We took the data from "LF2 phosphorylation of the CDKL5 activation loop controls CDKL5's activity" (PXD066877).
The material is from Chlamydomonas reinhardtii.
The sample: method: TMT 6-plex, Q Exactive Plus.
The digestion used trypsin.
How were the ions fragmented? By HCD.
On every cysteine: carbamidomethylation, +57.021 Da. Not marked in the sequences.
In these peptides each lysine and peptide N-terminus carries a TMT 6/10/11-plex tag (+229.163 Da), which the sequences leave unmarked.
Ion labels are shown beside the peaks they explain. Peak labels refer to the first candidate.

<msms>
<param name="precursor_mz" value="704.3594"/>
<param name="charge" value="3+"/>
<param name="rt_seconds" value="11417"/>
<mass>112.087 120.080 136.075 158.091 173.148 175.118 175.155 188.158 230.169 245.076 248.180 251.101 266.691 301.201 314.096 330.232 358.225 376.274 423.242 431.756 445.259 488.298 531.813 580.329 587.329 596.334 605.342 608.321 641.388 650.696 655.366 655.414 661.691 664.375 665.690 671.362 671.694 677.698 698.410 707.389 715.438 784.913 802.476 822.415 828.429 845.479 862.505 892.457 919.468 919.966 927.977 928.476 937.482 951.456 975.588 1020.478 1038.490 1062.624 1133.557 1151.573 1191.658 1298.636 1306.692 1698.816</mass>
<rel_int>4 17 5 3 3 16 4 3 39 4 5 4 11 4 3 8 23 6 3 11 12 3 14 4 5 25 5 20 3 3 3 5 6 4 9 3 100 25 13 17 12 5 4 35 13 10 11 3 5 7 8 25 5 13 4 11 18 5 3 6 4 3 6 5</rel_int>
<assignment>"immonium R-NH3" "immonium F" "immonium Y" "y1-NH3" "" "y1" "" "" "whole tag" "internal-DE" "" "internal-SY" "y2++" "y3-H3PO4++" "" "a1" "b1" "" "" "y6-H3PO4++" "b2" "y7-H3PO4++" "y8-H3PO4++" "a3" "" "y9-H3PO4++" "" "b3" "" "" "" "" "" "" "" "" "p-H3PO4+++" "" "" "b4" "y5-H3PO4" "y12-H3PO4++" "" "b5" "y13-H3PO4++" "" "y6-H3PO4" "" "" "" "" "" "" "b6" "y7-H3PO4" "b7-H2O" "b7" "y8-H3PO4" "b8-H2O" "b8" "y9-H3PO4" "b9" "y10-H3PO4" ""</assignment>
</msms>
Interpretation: QSYVDESLFGGS[Phospho]KR [almost certain]
Molecular formula: C84[13C]8H146N21[15N]2O31P
Monoisotopic mass: 2110.0502 Da
Share of listed intensity explained: 73%
Bonds covered: 11 of 13
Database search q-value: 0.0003
Observed mass: 2110.056 Da
Residues the ladder does not order: G10-S12